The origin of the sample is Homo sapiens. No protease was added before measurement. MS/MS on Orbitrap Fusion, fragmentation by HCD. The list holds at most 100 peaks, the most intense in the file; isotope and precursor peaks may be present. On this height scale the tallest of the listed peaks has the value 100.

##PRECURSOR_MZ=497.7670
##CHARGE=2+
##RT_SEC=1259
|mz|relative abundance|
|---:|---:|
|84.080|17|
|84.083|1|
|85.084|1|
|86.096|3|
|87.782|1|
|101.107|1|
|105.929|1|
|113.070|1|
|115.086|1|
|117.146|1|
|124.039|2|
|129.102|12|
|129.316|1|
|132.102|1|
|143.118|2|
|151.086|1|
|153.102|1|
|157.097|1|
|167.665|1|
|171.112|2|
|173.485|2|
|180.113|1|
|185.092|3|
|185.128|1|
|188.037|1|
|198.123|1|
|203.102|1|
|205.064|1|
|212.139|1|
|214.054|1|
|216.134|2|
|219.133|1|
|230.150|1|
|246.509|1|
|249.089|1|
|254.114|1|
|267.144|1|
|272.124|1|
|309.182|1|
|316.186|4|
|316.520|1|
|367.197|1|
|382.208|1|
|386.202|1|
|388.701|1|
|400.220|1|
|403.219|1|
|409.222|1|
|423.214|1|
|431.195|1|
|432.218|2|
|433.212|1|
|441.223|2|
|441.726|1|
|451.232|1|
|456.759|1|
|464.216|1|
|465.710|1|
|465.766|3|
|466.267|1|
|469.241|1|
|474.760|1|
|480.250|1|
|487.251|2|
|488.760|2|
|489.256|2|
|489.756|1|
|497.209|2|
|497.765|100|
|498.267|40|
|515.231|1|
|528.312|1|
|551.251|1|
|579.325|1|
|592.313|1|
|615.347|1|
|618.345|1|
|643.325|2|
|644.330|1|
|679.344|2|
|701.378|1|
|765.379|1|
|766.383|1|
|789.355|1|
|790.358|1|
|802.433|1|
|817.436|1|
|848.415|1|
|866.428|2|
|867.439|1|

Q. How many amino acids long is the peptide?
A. Number of residues: 9.

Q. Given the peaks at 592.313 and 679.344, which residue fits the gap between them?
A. The gap is 87.031, which matches serine (S), residue mass 87.032.

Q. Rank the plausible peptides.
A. KTM[Oxidation]SKSPSL (almost certain)

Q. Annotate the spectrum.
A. immonium K-NH3 at 84.080 | immonium K-NH3 isotope at 85.084 | immonium L/I at 86.096 | a1 at 101.107 | y1 at 132.102 | b2-H2O at 212.139 | y2 at 219.133 | b2 at 230.150 | internal SPS-H2O at 254.114 | internal SPS at 272.124 | y3 at 316.186 | b7++ at 388.701 | b4-CH4SO at 400.220 | y4 at 403.219 | b8-H2O++ at 423.214 | b8++ at 432.218 | b4 at 464.216 | p-CH4SO++ at 465.766 | p-CH4SO++ isotope at 466.267 | p-H2O++ at 488.760 | p++ at 497.765 | p++ isotope at 498.267 | b5-CH4SO at 528.312 | b5 at 592.313 | b6-CH4SO at 615.347 | y6 at 618.345 | b6 at 679.344 | y7-CH4SO at 701.378 | y7 at 765.379 | y7 isotope at 766.383 | y8-CH4SO at 802.433 | y8-H2O at 848.415 | y8 at 866.428 | y8 isotope at 867.439

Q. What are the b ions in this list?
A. b2, b4, b5, b6, b7 and b8.